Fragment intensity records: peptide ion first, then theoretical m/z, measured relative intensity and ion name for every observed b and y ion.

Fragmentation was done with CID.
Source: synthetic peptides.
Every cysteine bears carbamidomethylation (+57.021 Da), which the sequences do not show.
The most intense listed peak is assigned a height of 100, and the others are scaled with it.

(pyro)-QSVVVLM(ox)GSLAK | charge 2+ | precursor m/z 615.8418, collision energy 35
218.150 2 y2
298.140 4 b3
331.234 4 y3
368.207 3 y7(2+)
397.208 41 b4
417.741 1 y8(2+)
418.266 6 y4
467.276 12 y9(2+)
475.287 23 y5
496.277 70 b5
516.810 5 y10(2+)
609.361 2 b6
622.323 13 y6
735.407 100 y7
756.396 16 b7
813.417 3 b8
834.475 56 y8
900.450 5 b9
933.544 5 y9
1013.534 2 b10
1084.571 12 b11

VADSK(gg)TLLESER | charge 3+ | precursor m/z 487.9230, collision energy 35
171.113 12 b2
175.119 3 y1
260.622 2 y4(2+)
286.140 6 b3
304.162 4 y2
308.158 2 b5(2+)
317.164 23 y5(2+)
358.682 2 b6(2+)
373.172 8 b4
373.706 2 y6(2+)
391.194 34 y3
415.224 31 b7(2+)
424.230 5 y7(2+)
471.766 42 b8(2+)
520.236 78 y4
536.288 15 b9(2+)
545.299 9 y8(2+)
579.804 6 b10(2+)
588.815 15 y9(2+)
615.310 8 b5
633.320 64 y5
646.328 100 y10(2+)
681.847 37 y11(2+)
716.357 7 b6
746.404 5 y6
829.441 17 b7
847.452 2 y7
942.525 3 b8

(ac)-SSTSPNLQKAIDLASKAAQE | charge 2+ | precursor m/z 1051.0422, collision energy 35
347.156 3 y3
405.162 5 b4
418.193 5 y4
502.214 2 b5
523.280 3 y10(2+)
528.770 5 b10(2+)
546.288 16 y5
558.798 2 y11(2+)
585.312 2 b11(2+)
616.257 6 b6
622.846 2 y12(2+)
633.320 42 y6
642.825 4 b12(2+)
686.875 4 y13(2+)
699.367 13 b13(2+)
704.357 26 y7
729.341 31 b7
734.886 8 b14(2+)
743.417 2 y14(2+)
778.402 4 b15(2+)
800.439 8 y15(2+)
817.441 75 y8
842.449 2 b16(2+)
848.965 63 y16(2+)
857.400 7 b8
877.968 50 b17(2+)
892.481 20 y17(2+)
913.486 28 b18(2+)
932.468 44 y9
943.005 7 y18(2+)
977.516 48 b19(2+)
985.495 7 b9
986.521 37 y19(2+)
1056.532 13 b10
1116.589 30 y11
1169.616 53 b11
1244.684 24 y12
1284.643 100 b12
1372.743 11 y13
1397.727 13 b13
1468.764 21 b14
1485.827 10 y14
1555.796 10 b15
1599.870 4 y15
1683.891 11 b16
1696.923 16 y16
1754.928 1 b17
1783.955 3 y17
1825.965 6 b18

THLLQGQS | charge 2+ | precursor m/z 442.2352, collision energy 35
234.108 2 y2
239.114 5 b2
291.130 14 y3
325.685 2 b6(2+)
352.198 5 b3
389.714 100 b7(2+)
419.188 14 y4
465.282 18 b4
532.273 3 y5
593.341 43 b5
645.357 4 y6
650.362 6 b6
778.421 21 b7

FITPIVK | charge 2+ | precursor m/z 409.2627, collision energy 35
147.113 1 y1
261.160 32 b2
362.207 5 b3
456.318 8 y4
557.366 100 y5
670.450 4 y6
671.413 3 b6

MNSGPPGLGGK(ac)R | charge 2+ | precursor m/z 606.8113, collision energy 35
175.119 2 y1
246.091 20 b2
315.190 4 y6(2+)
333.123 11 b3
345.224 6 y2
363.716 3 y7(2+)
390.144 8 b4
402.246 11 y3
412.243 100 y8(2+)
440.754 11 y9(2+)
459.267 56 y4
484.270 34 y10(2+)
487.197 3 b5
541.291 19 y11(2+)
572.352 9 y5
584.250 4 b6
629.373 12 y6
641.271 2 b7
726.426 37 y7
754.355 19 b8
811.377 5 b9
823.478 72 y8
868.398 1 b10
880.500 46 y9
967.532 51 y10
1038.504 8 b11
1081.575 4 y11

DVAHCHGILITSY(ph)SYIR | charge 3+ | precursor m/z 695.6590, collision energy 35
215.103 2 b2
226.137 2 y3(2+)
269.653 2 y4(2+)
286.140 4 b3
288.203 4 y2
360.648 5 b6(2+)
389.158 11 b7(2+)
391.168 4 y5(2+)
423.199 4 b4
434.684 4 y6(2+)
445.701 40 b8(2+)
451.266 8 y3
485.208 17 y7(2+)
502.243 100 b9(2+)
538.298 13 y4
541.750 9 y8(2+)
558.785 55 b10(2+)
583.229 9 b5
598.292 14 y9(2+)
609.308 36 b11(2+)
652.824 22 b12(2+)
654.834 12 y10(2+)
683.344 29 y11(2+)
720.288 7 b6
751.874 6 y12(2+)
774.339 9 b13(2+)
777.310 8 b7
781.328 22 y5
817.855 7 b14(2+)
831.889 10 y13(2+)
868.360 38 y6
890.394 30 b8
899.387 7 b15(2+)
900.419 9 y14(2+)
935.937 11 y15(2+)
955.929 18 b16(2+)
969.408 84 y7
985.471 6 y16(2+)
1003.478 14 b9
1082.492 27 y8
1116.562 13 b10
1195.576 12 y9
1217.609 2 b11
1365.681 1 y11

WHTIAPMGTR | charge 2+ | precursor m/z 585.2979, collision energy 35
324.146 74 b2
425.193 12 b3
492.258 17 y9(2+)
538.277 4 b4
561.281 19 y5
609.314 9 b5
632.318 23 y6
745.403 31 y7
846.450 100 y8

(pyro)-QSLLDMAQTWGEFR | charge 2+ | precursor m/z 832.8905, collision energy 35
312.155 2 b3
322.187 31 y2
425.239 14 b4
451.230 21 y3
462.222 1 y7(2+)
497.741 1 y8(2+)
508.251 100 y4
540.266 61 b5
563.261 4 y9(2+)
620.774 11 y10(2+)
671.307 45 b6
677.316 15 y11(2+)
694.331 66 y5
733.858 16 y12(2+)
742.344 71 b7
777.375 13 y13(2+)
795.378 85 y6
870.403 10 b8
923.437 67 y7
971.450 54 b9
994.474 42 y8
1125.515 22 y9
1157.530 18 b10
1214.551 13 b11
1240.542 23 y10
1343.594 21 b12
1353.626 1 y11
1490.662 11 b13